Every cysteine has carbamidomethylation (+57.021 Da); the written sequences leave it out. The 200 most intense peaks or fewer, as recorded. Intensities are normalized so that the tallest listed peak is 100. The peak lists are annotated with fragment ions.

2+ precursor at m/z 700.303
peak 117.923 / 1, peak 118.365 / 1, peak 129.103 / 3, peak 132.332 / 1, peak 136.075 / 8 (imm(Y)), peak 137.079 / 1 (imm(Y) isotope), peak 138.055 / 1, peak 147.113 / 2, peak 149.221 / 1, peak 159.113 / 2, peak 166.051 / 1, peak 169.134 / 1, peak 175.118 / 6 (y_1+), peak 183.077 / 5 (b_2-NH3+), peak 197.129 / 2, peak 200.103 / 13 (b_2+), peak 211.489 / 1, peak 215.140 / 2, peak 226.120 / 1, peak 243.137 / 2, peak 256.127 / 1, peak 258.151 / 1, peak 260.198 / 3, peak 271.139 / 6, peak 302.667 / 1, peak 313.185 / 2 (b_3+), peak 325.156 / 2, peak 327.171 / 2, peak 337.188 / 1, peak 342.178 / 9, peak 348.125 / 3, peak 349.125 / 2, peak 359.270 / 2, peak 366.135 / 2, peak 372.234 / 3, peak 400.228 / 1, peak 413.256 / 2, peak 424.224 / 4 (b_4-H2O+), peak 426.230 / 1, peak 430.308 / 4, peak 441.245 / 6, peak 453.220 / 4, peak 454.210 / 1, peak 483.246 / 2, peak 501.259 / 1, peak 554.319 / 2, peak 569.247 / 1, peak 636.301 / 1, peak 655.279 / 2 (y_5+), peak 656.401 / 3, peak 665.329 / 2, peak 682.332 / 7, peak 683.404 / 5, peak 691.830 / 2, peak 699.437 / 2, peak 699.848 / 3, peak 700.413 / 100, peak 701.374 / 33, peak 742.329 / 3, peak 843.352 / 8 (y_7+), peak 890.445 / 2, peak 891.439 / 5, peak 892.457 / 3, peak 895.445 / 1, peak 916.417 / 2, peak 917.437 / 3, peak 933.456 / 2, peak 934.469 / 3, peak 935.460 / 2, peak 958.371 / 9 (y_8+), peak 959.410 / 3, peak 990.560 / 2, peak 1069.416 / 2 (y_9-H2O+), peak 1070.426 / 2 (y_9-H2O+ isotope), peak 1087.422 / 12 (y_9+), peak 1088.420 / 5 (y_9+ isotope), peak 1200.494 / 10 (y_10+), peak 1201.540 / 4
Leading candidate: AQIEDTSSDYDR
Probability correct: 0.99
Elemental formula: C56H86N16O26
Theoretical neutral mass: 1398.5899 Da
Share of listed intensity explained: 24%
Precursor neutral mass: 1398.591 Da
Residues whose order the peaks leave open: A1-Q2, T6-S7, S8-D11

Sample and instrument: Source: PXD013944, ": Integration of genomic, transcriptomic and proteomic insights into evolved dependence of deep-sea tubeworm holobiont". Recorded for this sample: organism: Paraescarpia echinospica with endosymbiont; material: trophosome; setting: deep-sea cold seep. Protease: trypsin. Instrument used: LTQ Orbitrap.